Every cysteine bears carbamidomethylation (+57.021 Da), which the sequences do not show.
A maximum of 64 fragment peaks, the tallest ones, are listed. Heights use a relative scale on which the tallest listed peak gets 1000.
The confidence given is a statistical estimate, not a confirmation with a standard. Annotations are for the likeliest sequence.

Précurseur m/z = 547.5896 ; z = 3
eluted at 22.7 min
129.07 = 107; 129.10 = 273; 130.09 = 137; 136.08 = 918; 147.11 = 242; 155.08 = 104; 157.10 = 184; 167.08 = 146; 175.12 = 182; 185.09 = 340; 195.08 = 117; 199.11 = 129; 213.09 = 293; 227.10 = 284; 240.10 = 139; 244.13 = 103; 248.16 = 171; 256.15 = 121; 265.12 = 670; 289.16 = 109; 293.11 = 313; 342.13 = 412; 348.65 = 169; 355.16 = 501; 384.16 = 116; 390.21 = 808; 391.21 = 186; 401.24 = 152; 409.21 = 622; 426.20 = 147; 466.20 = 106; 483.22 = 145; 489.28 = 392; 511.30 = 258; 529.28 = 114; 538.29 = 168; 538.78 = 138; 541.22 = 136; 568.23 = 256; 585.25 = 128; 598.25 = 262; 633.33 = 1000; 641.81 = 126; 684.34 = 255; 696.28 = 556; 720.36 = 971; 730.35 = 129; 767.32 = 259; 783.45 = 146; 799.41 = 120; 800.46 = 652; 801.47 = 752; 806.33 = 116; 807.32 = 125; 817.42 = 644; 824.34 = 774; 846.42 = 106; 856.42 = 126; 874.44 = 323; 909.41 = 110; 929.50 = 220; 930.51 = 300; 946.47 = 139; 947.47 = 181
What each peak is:
y1 +R	175.12
y2 +N	289.16
y3 +T	390.21
y4 +V	489.28
y6 +SG	633.33
y7 +S	720.36
y8 +P	817.42
y8 2+	409.21
y9 +G	874.44
b2 +DP	213.09
b3 +E	342.13
b5 +PE	568.23
b6 +Q	696.28
b7 +A	767.32
b8 +G	824.34
y5-NH3	529.28
y8-H2O	799.41
y9-H2O	856.42
b2-H2O	195.08
b8-H2O	806.33
b8-NH3	807.32
a2	185.09
internal AG	129.07
internal GV-CO	129.10
internal GP	155.08
internal GV	157.10
internal PE-CO	199.11
internal PE	227.10
internal SGV	244.13
internal PEQ	355.16
internal PEQA	426.20
internal PEQAG	483.22
Match: DPEPEQAGPSSGVTNR (confidence 95%)
PTMs: none; Chemical formula: C66H105N21O28; Calculated mass: 1639.7438 Da; Precursor error: +1.9 ppm; Explained intensity: 58%; Bond coverage: 12 of 15; Neutral mass: 1639.747 Da

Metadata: The sample material stems from Homo sapiens. Enzymatic digestion was performed using trypsin. The method of fragmentation was HCD.